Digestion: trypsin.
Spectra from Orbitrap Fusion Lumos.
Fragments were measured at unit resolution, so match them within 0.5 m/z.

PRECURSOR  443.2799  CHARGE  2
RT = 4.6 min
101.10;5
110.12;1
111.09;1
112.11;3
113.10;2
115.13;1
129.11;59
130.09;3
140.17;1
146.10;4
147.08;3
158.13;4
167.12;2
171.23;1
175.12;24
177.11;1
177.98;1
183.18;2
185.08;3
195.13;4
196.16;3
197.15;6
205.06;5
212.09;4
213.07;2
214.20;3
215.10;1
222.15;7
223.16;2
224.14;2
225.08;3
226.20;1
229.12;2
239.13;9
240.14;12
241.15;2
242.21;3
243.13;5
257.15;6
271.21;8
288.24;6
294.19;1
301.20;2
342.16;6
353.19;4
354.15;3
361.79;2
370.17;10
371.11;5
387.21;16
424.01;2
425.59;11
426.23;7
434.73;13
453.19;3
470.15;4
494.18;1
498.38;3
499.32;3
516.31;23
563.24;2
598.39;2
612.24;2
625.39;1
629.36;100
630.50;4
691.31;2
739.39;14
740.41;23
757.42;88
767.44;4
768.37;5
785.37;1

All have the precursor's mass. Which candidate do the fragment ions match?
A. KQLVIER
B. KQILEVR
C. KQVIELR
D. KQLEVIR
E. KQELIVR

Option: D; peptide: KQLEVIR.

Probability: 99%
Interpreted peaks: 175.12 = y1, 288.24 = y2, 387.21 = y3, 516.31 = y4, 629.36 = y5, 757.42 = y6, 257.15 = b2, 370.17 = b3, 158.13 = y1-17, 271.21 = y2-17, 498.38 = y4-18, 739.39 = y6-18, 740.41 = y6-17, 239.13 = b2-18, 240.14 = b2-17, 353.19 = b3-17, 101.10 = a1, 342.16 = a3, 630.50 = y5 M+1